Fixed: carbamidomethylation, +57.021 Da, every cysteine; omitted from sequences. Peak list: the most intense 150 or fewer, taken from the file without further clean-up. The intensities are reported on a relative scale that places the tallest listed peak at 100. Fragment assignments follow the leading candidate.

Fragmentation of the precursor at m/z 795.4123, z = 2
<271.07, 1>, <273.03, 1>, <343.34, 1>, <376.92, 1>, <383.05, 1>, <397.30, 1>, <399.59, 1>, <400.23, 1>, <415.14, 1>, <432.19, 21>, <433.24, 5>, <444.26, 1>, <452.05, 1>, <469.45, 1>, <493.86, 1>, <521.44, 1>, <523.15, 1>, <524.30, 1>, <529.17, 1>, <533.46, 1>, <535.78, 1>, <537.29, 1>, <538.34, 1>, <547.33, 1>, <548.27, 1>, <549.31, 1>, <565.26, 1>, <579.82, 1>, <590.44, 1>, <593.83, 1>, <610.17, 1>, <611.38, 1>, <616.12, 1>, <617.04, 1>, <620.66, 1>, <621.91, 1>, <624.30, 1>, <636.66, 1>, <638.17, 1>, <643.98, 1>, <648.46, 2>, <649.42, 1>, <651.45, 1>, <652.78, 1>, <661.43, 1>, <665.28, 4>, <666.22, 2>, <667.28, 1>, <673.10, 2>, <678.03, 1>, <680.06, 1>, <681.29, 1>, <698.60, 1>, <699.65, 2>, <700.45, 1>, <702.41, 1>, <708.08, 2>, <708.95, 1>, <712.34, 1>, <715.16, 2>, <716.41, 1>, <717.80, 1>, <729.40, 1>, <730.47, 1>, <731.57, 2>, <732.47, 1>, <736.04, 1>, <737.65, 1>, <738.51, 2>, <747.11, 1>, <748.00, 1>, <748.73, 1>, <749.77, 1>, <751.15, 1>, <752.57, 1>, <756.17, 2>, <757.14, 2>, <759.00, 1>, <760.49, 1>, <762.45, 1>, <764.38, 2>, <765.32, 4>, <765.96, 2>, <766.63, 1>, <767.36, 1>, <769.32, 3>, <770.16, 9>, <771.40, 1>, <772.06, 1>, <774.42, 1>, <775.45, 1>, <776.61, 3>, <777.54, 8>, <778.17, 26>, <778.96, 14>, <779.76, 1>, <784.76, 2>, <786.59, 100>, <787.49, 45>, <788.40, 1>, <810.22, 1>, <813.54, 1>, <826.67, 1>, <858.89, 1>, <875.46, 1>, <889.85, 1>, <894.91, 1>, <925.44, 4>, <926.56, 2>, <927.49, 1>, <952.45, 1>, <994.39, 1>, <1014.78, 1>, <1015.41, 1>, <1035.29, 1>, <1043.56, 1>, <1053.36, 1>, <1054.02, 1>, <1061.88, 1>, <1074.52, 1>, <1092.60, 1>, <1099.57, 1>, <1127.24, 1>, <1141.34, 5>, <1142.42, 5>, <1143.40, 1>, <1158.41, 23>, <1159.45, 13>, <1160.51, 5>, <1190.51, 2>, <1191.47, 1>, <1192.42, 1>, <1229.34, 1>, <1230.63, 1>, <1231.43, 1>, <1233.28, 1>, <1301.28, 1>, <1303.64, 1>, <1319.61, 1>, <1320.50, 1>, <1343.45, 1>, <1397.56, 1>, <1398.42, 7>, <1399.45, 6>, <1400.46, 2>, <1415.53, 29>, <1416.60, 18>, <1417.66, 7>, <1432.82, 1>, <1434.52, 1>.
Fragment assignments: 432.19 = y4, 715.16 = y7, 925.44 = y9, 1190.51 = y11, 738.51 = y13 2+, 665.28 = b5, 1158.41 = b10, 1415.53 = b13, 786.59 = parent-H2O 2+, 433.24 = y4 iso1, 666.22 = b5 iso1, 926.56 = y9 iso1, 1159.45 = b10 iso1, 1191.47 = y11 iso1, 1416.60 = b13 iso1
Call: NREHKPLPADAADR, probability 0.99
PTMs: none
Monoisotopic mass: 1588.8070 Da
Error: +1.9 ppm
Share of listed intensity explained: 49%
Cleavages seen: 6 of 13
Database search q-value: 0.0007
Observed mass: 1588.810 Da

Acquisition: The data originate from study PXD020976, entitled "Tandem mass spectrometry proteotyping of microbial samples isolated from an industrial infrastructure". Microbial isolates from water of two industrial radionuclide storage pools were cultured and identified by tandem mass spectrometry proteotyping (phylopeptidomics). Each isolate proteome was analysed to determine its taxonomy, with no experimental comparison between conditions. enzyme=trypsin. Instrument used: LTQ Orbitrap. The fragment scans are low resolution (about ±0.5 m/z).